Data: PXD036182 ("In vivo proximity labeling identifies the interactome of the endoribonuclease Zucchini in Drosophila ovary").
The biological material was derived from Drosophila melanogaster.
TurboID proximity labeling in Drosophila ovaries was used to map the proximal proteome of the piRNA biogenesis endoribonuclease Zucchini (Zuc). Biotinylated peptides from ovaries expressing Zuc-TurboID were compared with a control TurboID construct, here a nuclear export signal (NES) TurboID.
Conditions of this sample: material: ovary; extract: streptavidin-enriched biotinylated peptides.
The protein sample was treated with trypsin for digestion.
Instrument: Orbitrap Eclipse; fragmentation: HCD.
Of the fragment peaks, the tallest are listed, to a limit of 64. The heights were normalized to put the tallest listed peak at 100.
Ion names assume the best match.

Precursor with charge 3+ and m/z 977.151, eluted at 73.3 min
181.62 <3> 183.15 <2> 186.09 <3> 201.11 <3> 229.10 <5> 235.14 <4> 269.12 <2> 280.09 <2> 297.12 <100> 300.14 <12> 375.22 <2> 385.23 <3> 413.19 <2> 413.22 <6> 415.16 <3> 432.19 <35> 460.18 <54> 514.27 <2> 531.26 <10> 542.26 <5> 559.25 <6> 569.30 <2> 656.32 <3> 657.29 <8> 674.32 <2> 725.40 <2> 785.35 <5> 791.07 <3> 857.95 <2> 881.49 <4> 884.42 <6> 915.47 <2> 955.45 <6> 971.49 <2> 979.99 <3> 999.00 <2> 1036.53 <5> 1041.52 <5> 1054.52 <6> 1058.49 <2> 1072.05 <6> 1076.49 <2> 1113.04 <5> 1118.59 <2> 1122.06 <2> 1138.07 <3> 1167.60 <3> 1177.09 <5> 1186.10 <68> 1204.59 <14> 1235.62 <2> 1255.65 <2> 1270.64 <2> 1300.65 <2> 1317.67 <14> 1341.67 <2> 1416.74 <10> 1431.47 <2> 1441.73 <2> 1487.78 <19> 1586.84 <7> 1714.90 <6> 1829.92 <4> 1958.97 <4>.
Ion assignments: {"y(3)": 375.22, "y(5)": 569.30, "y(6)": 725.40, "y(8)": 881.49, "y(9)": 1041.52, "y(10)": 1204.59, "y(11)": 1317.67, "y(12)": 1416.74, "y(13)": 1487.78, "y(14)": 1586.84, "y(15)": 1714.90, "y(15)²⁺": 857.95, "y(16)": 1829.92, "y(16)²⁺": 915.47, "y(17)": 1958.97, "y(17)²⁺": 979.99, "y(18)²⁺": 1036.53, "y(19)²⁺": 1072.05, "y(21)²⁺": 1186.10, "b(3)": 297.12, "b(4)": 460.18, "b(5)": 559.25, "y(11)-NH3": 1300.65, "y(21)-H2O²⁺": 1177.09, "b(3)-NH3": 280.09, "a(3)": 269.12, "a(4)": 432.19, "a(5)": 531.26, "GQ internal": 186.09, "PM-CO internal": 201.11, "PM internal": 229.10, "PMA internal": 300.14, "PMAI internal": 413.22, "PMAIE internal": 542.26, "PMAIED internal": 657.29}
Leading candidate: [Gln->pyro-Glu]-QGQYVPMAIEDQVAVIYC[Carbamidomethyl]GVRGHLDK
Match probability: 0.99
Other possibilities: none
Modified residues: cyclisation to pyroglutamate on the N-terminus and carbamidomethylation on C18; Molecular formula: C129H201N35O39S2; Share of listed intensity explained: 84%; Cleavages seen: 18 of 25; Protein's organism: Drosophila melanogaster; Residues the ladder does not order: Q1-Q3, P6-M7, G19-V20, G22-H23, L24-K26